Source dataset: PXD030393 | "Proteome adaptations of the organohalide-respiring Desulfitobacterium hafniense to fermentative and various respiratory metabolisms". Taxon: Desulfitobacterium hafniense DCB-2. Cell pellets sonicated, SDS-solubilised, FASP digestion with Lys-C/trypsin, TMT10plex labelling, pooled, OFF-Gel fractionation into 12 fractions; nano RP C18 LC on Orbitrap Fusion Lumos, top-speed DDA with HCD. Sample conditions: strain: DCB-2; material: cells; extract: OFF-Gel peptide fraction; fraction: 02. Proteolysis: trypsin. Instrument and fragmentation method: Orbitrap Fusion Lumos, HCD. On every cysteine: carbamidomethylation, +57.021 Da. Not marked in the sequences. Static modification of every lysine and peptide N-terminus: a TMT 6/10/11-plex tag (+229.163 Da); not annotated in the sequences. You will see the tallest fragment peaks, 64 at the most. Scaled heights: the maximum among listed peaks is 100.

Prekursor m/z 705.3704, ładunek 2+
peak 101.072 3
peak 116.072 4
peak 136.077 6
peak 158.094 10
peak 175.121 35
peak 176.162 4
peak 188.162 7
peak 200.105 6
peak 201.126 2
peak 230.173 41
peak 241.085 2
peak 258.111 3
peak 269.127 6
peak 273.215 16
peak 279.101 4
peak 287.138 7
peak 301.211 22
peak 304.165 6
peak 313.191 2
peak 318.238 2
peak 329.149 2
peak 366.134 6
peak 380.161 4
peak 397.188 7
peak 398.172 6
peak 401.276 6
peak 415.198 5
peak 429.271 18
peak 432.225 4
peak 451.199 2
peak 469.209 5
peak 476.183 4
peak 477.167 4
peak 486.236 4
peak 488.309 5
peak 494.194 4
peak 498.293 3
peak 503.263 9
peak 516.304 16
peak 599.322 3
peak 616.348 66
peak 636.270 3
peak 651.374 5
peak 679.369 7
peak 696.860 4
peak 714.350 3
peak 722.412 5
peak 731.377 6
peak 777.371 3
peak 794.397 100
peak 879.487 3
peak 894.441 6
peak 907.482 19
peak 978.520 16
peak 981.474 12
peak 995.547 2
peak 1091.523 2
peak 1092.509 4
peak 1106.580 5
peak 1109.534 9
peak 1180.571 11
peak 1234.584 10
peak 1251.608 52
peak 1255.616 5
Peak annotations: y1 +R (175.12); y2 +E (304.17); y3 +Q (432.23); y4 +A (503.26); y5 +I (616.35); y6 +D (731.38); y7 +Y (894.44); y8 +S (981.47); y9 +Q (1109.53); b1 +A (301.21); b2 +Q (429.27); b3 +S (516.30); b4 +Y (679.37); b5 +D (794.40); b6 +I (907.48); b7 +A (978.52); b8 +Q (1106.58); y1-NH3 (158.09); y2-NH3 (287.14); y3-NH3 (415.20); y4-NH3 (486.24); y5-NH3 (599.32); y6-NH3 (714.35); y9-H2O (1091.52); y9-NH3 (1092.51); b3-H2O (498.29); b5-NH3 (777.37); a1 (273.22); a2 (401.28); a3 (488.31); a4 (651.37); a6 (879.49); p-NH3++ (696.86); int. AQ (200.11); int. QE (258.11); int. YD (279.10); int. IAQ (313.19); int. AQE (329.15); int. SYD (366.13); int. QSYD (494.19); immonium Q (101.07); immonium Y (136.08); whole tag (230.17)
Likeliest peptide: AQSYDIAQER
Reliability: 0.99
Mods: only the fixed ones | Precursor error: +8.0 ppm | Intensity explained: 78% | Cleavages seen: 9 of 9 | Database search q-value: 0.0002 | From protein: Dihydropteroate synthase DHPS (Dhaf_0722, B8FW00) | Position in protein: 147-156 | Taxon: Desulfitobacterium hafniense | Stretches of unproven order: none